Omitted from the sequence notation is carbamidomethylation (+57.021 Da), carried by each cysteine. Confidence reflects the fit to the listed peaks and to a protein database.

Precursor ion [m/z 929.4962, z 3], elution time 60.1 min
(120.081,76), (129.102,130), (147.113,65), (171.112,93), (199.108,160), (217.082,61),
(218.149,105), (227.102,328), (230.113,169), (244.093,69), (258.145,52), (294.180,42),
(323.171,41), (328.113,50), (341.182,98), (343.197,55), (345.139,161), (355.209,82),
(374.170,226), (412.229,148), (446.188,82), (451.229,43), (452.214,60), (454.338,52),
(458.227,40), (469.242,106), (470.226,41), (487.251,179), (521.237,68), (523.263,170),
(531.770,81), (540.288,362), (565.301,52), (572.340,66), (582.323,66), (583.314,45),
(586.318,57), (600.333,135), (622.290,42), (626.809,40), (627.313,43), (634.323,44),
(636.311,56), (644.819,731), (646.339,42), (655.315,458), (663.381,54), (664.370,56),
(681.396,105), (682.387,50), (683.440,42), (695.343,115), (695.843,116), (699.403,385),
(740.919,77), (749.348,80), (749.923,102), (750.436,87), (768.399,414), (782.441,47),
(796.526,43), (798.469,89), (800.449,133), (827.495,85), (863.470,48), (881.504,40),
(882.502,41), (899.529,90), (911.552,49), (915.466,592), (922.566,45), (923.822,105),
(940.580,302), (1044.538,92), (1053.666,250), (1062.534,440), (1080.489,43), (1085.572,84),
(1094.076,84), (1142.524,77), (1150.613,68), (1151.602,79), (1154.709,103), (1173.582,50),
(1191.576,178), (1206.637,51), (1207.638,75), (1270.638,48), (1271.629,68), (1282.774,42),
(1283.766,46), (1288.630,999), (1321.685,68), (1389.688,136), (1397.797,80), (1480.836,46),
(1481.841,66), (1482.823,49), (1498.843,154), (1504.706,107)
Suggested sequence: LGSTQIVKILTQDTPEFFIDQGHAK (confident, 99%)
Modified residues: none
Bond coverage: 22 of 24
Protein match: BPI fold-containing family B member 1 (BPIFB1, Q8TDL5)
Taxon: Homo sapiens
Residues the ladder does not order: L1-G2, T4-Q5
Annotation:
147.113,y1
218.149,y2
355.209,y3
412.229,y4
540.288,y5
655.315,y6
768.399,y7
915.466,y8
1062.534,y9
531.770,y9^2
1191.576,y10
1288.630,y11
644.819,y11^2
1389.688,y12
695.343,y12^2
1504.706,y13
1044.538,y18^2
1094.076,y19^2
1150.613,y20^2
171.112,b2
258.145,b3
487.251,b5
600.333,b6
699.403,b7
827.495,b8
940.580,b9
1053.666,b10
1154.709,b11
1282.774,b12
1397.797,b13
1498.843,b14
749.923,b14^2
129.102,y1-18
523.263,y5-17
636.311,y11-17^2
341.182,b4-18
469.242,b5-18
470.226,b5-17
582.323,b6-18
583.314,b6-17
681.396,b7-18
922.566,b9-18
1480.836,b14-18
740.919,b14-18^2
1207.638,b22-18^2
572.340,a6
923.822,parent-17^3
199.108,internal-TP
217.082,internal-DT
227.102,internal-PE
230.113,internal-TQ
244.093,internal-QD
343.197,internal-TQI
345.139,internal-TQD
374.170,internal-PEF
446.188,internal-TQDT
454.338,internal-IVKI
458.227,internal-LTQD
521.237,internal-PEFF
634.323,internal-PEFFI
749.348,internal-PEFFID
120.081,F immonium
695.843,y12^2 iso1
1481.841,b14-18 iso1

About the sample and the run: Species: Homo sapiens. Enzymatic digestion was performed using trypsin. Spectra were acquired by HCD fragmentation.